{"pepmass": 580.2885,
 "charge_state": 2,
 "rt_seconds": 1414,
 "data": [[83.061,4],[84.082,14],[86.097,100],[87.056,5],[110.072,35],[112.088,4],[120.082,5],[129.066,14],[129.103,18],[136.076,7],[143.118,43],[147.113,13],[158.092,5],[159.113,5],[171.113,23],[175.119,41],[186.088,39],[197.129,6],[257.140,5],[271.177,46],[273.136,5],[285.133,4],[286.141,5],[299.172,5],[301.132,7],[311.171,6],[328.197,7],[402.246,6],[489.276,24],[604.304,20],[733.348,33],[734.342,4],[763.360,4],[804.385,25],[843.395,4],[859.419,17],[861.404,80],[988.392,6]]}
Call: AGGLGAEDSGGIR, probability 0.99
PTMs: none | Elemental formula: C46H78N16O19 | Theoretical neutral mass: 1158.5629 Da | Precursor error: -0.4 ppm | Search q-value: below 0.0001 | Protein: HTH-type transcriptional regulator BhcR (bhcR, A1B8Z4) | Protein positions: 15-27 | Protein's organism: Paracoccus denitrificans | Precursor neutral mass: 1158.562 Da | Residues whose order the peaks leave open: A1-G2, G10-I12
Fragment annotation: y1 175.119, y4 402.246, y5 489.276, y6 604.304, y7 733.348, y8 804.385, y9 861.404, b2 129.066, b3 186.088, b4 299.172, y2-NH3 271.177, y3-NH3 328.197, y9-H2O 843.395, a3 158.092, int. GL-CO 143.118, int. GL 171.113, imm. L/I 86.097, imm. R-NH3 112.088

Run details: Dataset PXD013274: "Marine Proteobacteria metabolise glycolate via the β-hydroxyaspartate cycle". The sample is from Paracoccus denitrificans PD1222. The protease used was trypsin. Spectrometer: Q Exactive.